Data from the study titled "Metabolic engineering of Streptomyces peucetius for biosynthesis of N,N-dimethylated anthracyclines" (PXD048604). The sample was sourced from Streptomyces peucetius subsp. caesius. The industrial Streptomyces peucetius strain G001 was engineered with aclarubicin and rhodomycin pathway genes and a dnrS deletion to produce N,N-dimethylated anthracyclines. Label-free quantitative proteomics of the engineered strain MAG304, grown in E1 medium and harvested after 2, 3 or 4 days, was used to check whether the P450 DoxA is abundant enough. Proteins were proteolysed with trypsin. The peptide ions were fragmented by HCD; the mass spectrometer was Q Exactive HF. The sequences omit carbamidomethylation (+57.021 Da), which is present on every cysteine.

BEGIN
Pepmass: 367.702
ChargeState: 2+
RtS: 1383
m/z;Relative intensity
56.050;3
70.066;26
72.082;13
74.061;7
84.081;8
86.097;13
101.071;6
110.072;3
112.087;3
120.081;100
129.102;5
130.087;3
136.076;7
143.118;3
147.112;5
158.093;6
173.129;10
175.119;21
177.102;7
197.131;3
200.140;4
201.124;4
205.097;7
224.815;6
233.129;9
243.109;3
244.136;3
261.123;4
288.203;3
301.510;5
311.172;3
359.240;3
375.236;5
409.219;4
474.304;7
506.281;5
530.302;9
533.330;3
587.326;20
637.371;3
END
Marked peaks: 175.12 [y1]; 288.20 [y2]; 359.24 [y3]; 530.30 [y5]; 587.33 [y6]; 205.10 [b2]; 158.09 [y1-NH3]; 177.10 [a2]; 243.11 [internal GNA]; 86.10 [immonium L/I]; 112.09 [immonium R-NH3]; 120.08 [immonium F]
Assignment: FGGNAIR, probability 98%
Modified residues: none | Bond coverage: 5 of 6 | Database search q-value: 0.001 | Protein's organism: Streptomyces peucetius | Order not fixed by the main ion series: G3-N4